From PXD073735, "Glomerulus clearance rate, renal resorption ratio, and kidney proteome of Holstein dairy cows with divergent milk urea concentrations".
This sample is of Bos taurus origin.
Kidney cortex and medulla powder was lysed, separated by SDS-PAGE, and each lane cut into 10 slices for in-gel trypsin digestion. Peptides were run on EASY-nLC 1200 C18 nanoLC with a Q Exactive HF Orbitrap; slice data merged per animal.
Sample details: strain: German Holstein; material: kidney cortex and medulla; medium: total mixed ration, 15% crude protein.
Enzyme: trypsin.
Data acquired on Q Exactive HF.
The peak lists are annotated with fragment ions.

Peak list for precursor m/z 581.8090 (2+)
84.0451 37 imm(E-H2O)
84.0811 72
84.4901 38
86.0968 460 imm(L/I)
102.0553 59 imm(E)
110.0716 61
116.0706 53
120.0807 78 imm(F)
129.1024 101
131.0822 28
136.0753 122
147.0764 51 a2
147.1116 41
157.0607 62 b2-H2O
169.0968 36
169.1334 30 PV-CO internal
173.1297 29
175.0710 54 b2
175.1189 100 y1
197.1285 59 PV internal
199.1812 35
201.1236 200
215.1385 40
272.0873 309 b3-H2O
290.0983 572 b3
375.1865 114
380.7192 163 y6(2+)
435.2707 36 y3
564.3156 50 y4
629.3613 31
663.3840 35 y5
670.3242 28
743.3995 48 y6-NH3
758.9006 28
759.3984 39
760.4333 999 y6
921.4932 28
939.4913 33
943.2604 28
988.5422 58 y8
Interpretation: SSDIPVEFIR
Match probability: 0.99
Theoretical neutral mass: 1161.6030 Da | Precursor error: +0.4 ppm | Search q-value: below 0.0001 | Protein match: Chromosome 1 C3orf33 homolog (C1H3orf33, E1B722) | Protein positions: 65-74 | Measured neutral mass: 1161.603 Da